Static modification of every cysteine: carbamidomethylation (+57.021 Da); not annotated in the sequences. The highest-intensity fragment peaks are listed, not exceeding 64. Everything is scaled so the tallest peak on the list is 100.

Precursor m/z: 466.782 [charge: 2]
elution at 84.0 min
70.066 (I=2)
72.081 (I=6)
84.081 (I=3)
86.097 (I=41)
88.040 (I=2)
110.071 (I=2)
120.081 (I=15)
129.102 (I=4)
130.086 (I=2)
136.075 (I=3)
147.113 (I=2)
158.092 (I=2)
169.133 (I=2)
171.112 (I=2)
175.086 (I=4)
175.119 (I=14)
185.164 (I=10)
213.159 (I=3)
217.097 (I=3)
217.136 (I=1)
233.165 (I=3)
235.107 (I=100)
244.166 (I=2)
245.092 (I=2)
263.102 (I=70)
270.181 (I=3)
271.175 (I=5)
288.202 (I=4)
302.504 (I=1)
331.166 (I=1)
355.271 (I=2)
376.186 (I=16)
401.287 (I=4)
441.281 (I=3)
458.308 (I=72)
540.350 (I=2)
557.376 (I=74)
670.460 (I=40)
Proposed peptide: DFLVGLLR
How sure: near certain
Next best: nothing close
Modified residues: none | Elemental formula: C44H73N11O11 | Theoretical neutral mass: 931.5491 Da | Bonds covered: 6 of 7 | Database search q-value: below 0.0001 | Protein: Glycine N-methyltransferase (A0A7M6UCS4) | Residues: 46-53 | Precursor neutral mass: 931.549 Da | Order not shown by the fragments: D1-F2
Assigned peaks:
- V immonium, 72.08
- L/I immonium, 86.10
- a1, 88.04
- F immonium, 120.08
- y1-NH3, 158.09
- internal-GL, 171.11
- y1, 175.12
- internal-LV-CO, 185.16
- internal-LV, 213.16
- a2, 235.11
- b2-H2O, 245.09
- b2, 263.10
- internal-LVG, 270.18
- y2-NH3, 271.18
- y2, 288.20
- b3, 376.19
- y3, 401.29
- y4-NH3, 441.28
- y4, 458.31
- y5-NH3, 540.35
- y5, 557.38
- y6, 670.46

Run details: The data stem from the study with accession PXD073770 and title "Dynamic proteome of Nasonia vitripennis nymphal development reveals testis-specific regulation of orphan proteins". Organism: Nasonia vitripennis. The peptides result from digestion with trypsin. Recorded on Q Exactive HF.